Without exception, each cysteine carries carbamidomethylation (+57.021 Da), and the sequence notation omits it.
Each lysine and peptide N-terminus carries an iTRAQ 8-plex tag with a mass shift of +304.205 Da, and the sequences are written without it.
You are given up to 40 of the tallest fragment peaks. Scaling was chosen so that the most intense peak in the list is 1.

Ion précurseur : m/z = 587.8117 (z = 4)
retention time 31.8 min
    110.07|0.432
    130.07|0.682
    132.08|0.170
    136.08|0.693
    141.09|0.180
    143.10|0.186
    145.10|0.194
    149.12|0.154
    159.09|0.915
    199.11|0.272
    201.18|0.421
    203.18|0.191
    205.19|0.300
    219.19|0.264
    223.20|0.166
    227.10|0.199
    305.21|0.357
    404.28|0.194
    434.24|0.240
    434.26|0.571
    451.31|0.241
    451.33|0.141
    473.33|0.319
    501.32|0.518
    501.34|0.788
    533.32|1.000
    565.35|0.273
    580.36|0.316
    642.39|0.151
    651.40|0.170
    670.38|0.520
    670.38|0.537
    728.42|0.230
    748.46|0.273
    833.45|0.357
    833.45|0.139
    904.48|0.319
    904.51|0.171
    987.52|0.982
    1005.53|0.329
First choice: EVHYATVYWM[Oxidation]PAEK
Assignment confidence: high
Formula: C95[13C]14H162N24[15N]2O29S | Calculated monoisotopic mass: 2347.2132 Da | Precursor mass error: +1.9 ppm | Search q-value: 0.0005 | Source protein: Phospholipase B-like (PLBD1, A0ABI7ZFE1) | Taxon: Felis catus | Precursor neutral mass: 2347.218 Da
Ions assigned: 110.07 (Imm-H), 136.08 (Imm-Y), 159.09 (Imm-W), 305.21 (tag ion), 434.26 (b1), 533.32 (b2), 580.36 (y2), 642.39 (a3), 651.40 (y3), 670.38 (b3), 748.46 (y4), 833.45 (b4), 904.48 (b5), 987.52 (b6-H2O), 1005.53 (b6)

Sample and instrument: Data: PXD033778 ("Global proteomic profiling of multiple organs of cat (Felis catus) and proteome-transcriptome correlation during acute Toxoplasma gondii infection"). The sample material stems from Felis catus. Protein digestion was performed with trypsin. Spectra from TripleTOF 5600.